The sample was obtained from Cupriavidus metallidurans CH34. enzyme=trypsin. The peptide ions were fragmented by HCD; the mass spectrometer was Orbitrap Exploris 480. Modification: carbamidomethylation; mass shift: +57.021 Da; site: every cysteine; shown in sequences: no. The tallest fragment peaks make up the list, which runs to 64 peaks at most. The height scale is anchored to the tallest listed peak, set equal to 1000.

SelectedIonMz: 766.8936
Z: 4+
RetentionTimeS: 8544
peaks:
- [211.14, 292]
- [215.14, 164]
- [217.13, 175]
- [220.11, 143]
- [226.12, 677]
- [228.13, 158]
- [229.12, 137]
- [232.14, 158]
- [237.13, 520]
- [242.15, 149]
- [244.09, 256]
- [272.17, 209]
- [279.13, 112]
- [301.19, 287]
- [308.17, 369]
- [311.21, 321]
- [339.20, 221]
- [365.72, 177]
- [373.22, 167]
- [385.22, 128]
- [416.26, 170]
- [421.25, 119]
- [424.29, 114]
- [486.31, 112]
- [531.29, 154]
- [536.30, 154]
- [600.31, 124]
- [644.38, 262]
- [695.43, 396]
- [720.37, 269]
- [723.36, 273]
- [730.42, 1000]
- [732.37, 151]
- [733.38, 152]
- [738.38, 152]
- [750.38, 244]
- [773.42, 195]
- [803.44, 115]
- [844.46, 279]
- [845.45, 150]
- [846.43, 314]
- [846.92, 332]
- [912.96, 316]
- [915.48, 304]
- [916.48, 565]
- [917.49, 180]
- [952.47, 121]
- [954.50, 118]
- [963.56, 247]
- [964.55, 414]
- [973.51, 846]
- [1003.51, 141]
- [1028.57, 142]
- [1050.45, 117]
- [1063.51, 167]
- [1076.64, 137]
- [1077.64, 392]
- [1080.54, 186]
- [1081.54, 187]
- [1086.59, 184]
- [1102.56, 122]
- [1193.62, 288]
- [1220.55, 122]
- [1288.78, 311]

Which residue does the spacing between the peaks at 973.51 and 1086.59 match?
Subtraction gives 113.08, which matches the residue mass of leucine or isoleucine (L/I) (113.08).

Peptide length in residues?
The peptide has 27 residues.

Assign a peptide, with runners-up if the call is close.
VHAILDQHGLDYTLDWTLGGEPFLTPR
Certainty: very high
Runners-up: -

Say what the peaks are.
int(LGG) 228.13 | b2 237.13 | int(GGE) 244.09 | y2 272.17 | b3 308.17 | y6(2+) 365.72 | y3 373.22 | b4 421.25 | y4 486.31 | b11(2+) 600.31 | b13-H2O(2+) 723.36 | y6 730.42 | b13(2+) 732.37 | b15(2+) 846.43 | y8 916.48 | b9-NH3 954.50 | y9 973.51 | y10 1086.59

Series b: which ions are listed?
b2, b3, b4, b11, b13 and b15.

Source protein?
Succinyl-diaminopimelate desuccinylase (dapE, Q1LNH3), residues 279 to 305.